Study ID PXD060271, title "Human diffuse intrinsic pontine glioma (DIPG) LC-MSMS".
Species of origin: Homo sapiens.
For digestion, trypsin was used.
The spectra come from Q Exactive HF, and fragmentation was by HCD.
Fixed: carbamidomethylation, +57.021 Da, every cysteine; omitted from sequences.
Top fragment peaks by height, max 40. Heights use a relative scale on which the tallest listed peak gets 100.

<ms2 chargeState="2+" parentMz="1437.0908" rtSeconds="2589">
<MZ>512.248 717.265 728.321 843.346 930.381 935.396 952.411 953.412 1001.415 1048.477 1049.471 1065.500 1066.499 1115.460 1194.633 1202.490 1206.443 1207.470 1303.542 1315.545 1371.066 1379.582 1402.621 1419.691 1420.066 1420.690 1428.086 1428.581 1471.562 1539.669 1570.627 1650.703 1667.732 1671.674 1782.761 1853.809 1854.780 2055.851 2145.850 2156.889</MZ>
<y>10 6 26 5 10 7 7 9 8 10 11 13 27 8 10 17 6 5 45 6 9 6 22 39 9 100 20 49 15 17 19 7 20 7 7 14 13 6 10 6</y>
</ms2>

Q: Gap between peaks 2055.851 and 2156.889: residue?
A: The residue matching the gap of 101.038 is threonine (T), residue mass 101.048.

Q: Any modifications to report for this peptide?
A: Negative.

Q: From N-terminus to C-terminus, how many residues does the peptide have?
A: 26 residues.

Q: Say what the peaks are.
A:
* 512.248 = y_4
* 728.321 = y_6
* 843.346 = y_7
* 930.381 = y_8
* 1001.415 = y_9
* 1115.460 = y_10
* 1202.490 = y_11
* 1303.542 = y_12
* 1402.621 = y_13
* 1539.669 = y_14
* 1667.732 = y_15
* 1782.761 = y_16
* 1853.809 = y_17
* 2055.851 = y_19
* 2156.889 = y_20
* 1315.545 = y_24++
* 1379.582 = y_25++
* 717.265 = b_6
* 1206.443 = b_11
* 1471.562 = b_13
* 1570.627 = b_14
* 1671.674 = b_15
* 2145.850 = b_20
* 1650.703 = y_15-NH3
* 1371.066 = y_25-NH3++
* 1428.086 = precursor-H2O++
* 1428.581 = precursor-NH3++

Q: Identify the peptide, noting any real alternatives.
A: DQSEQETSDADQHVTSNASDSESSYR [99%]

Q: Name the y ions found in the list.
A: y4, y6, y7, y8, y9, y10, y11, y12, y13, y14, y15, y16, y17, y19, y20, y24 and y25.

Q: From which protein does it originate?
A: Isoform 2 of Disks large homolog 1 (DLG1, Q12959-2), residues 691 to 716.

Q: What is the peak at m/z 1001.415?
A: That's y_9 at m/z 1001.415, in other words the last 9 residues (ASDSESSYR), charge 1+.